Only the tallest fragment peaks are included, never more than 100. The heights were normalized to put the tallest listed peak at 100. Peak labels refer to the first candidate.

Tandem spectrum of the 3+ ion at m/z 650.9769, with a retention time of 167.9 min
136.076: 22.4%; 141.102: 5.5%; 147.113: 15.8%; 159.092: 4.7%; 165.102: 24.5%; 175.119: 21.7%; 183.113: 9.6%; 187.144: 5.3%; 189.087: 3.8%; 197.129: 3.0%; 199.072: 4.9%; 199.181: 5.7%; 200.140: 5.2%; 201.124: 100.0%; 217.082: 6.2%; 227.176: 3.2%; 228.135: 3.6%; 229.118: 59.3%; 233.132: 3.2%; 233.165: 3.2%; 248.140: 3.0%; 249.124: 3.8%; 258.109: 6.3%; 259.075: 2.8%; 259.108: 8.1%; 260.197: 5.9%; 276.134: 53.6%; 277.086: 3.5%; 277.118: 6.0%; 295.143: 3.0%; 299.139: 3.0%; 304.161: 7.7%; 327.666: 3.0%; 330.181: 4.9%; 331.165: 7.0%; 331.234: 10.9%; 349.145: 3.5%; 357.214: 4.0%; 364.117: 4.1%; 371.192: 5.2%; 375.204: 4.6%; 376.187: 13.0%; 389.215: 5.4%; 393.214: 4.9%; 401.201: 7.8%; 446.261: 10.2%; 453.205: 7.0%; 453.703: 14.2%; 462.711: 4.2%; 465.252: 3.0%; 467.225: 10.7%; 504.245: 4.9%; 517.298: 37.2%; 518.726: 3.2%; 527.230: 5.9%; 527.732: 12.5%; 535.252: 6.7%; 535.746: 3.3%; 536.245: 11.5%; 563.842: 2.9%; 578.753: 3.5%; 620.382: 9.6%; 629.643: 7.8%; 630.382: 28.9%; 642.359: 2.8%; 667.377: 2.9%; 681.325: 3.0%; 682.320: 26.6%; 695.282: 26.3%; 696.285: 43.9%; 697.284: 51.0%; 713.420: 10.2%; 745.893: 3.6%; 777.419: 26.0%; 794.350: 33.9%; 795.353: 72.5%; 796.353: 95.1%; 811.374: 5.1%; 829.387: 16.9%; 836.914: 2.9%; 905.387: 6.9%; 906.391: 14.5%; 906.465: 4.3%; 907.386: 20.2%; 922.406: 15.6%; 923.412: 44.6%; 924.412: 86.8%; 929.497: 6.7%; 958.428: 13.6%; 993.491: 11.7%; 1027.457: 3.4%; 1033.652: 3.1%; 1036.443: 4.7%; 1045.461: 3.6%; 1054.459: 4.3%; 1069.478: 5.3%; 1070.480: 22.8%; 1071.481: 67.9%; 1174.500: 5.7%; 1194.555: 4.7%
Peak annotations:
Imm-Y 136.076
y1 147.113
y2 260.197
y3 331.234
y7-CH4SO(2+) 357.214
y7(2+) 389.215
y4 446.261
y5 517.298
b5 535.252
b10-H2O(2+) 578.753
precursor-CH4SO(3+) 629.643
y6 630.382
b6 682.320
y7-CH4SO 713.420
y7 777.419
b7-H2O 811.374
b7 829.387
y8 906.465
y9-CH4SO 929.497
b8 958.428
y9 993.491
b9-H2O 1027.457
b9 1045.461
b10 1174.500
Best match: GGYKEFFESEM(+15.99)IADALK
Confidence in the match: 99%
Modifications: oxidation on M11 | Formula: C88H131N19O29S | Mass error: +0.4 ppm | Intensity explained: 20% | Bonds covered: 12 of 16 | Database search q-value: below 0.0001 | Observed mass: 1949.909 Da | Stretches of unproven order: G1-E5

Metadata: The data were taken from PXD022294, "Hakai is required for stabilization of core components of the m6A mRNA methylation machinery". Sampled organism(s): Drosophila melanogaster. Sample details: strain: S2R+; material: cells; genotype: control knockdown (lacZ dsRNA). Peptides were generated by digestion with trypsin. The fragmentation method was HCD, and the measurements were made on Q Exactive Plus.